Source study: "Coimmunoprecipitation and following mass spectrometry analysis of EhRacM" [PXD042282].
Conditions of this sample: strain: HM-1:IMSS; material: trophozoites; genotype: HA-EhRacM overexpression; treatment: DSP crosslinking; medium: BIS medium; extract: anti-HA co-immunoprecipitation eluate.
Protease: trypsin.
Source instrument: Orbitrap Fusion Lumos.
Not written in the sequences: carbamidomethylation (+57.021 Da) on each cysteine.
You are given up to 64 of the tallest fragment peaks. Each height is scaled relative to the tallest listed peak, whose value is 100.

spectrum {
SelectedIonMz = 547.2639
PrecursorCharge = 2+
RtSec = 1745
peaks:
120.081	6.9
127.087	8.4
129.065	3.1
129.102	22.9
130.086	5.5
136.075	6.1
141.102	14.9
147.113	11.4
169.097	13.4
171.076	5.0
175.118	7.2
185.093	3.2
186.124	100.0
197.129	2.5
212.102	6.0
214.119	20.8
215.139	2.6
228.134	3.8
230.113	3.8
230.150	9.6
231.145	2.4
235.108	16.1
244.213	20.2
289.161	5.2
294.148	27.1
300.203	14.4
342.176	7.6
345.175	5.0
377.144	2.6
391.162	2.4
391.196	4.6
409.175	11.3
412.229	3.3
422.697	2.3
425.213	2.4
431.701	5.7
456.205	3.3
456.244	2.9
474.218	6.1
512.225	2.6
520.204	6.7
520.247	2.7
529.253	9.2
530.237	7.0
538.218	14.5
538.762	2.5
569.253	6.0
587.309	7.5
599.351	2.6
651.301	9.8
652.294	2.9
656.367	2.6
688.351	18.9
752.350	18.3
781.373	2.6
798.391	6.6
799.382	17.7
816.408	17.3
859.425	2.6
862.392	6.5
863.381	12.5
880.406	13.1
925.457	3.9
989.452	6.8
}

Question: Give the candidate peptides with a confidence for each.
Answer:
1. NVQTIEDM(ox)K (99%)

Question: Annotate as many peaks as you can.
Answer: 147.113 = y1; 294.148 = y2; 409.175 = y3; 538.218 = y4; 651.301 = y5; 752.350 = y6; 880.406 = y7; 214.119 = b2; 342.176 = b3; 129.102 = y1-H2O; 130.086 = y1-NH3; 230.150 = y2-CH4SO; 345.175 = y3-CH4SO; 391.162 = y3-H2O; 474.218 = y4-CH4SO; 520.204 = y4-H2O; 688.351 = y6-CH4SO; 816.408 = y7-CH4SO; 862.392 = y7-H2O; 863.381 = y7-NH3; 431.701 = y7-H2O^2; 425.213 = b4-H2O; 186.124 = a2; 197.129 = internal TI-H2O; 212.102 = internal QT-H2O; 215.139 = internal TI; 228.134 = internal VQ; 230.113 = internal QT

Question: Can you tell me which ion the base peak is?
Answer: Peak at m/z 186.124, assigned a2: the first 2 residues (NV), charge 1+, minus CO.

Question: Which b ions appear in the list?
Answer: b2 and b3.